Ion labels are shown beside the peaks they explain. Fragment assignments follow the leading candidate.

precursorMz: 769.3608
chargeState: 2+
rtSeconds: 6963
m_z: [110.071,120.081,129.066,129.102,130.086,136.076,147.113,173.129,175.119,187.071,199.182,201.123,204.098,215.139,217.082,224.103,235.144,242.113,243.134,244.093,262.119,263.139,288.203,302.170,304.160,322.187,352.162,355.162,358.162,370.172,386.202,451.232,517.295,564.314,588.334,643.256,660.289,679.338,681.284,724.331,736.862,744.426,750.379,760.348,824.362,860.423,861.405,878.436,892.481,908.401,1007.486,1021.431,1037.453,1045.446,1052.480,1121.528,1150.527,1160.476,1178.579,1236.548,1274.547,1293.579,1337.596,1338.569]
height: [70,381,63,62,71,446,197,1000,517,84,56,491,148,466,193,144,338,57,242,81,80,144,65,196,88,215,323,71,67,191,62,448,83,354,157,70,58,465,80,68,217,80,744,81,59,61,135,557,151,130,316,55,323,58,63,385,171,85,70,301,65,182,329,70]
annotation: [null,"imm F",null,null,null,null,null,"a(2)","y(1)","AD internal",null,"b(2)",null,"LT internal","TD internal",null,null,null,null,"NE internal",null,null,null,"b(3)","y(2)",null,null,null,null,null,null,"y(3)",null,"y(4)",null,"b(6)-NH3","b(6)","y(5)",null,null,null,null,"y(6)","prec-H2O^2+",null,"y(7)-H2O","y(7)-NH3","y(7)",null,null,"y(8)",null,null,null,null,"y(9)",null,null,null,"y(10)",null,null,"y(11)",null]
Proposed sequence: SLTDNEQADIFER
Assignment confidence: firm, 99%
Competing matches: n/a
Mods: none; Elemental formula: C64H100N18O26; Calculated mass: 1536.7056 Da; Share of listed intensity explained: 60%; Residues the ladder does not order: S1-L2

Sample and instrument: The sample analysed here came from Homo sapiens. The sample: material: colorectal tissue, microdissected cells (FFPE); clinical group: cancer. Ions fragmented via HCD.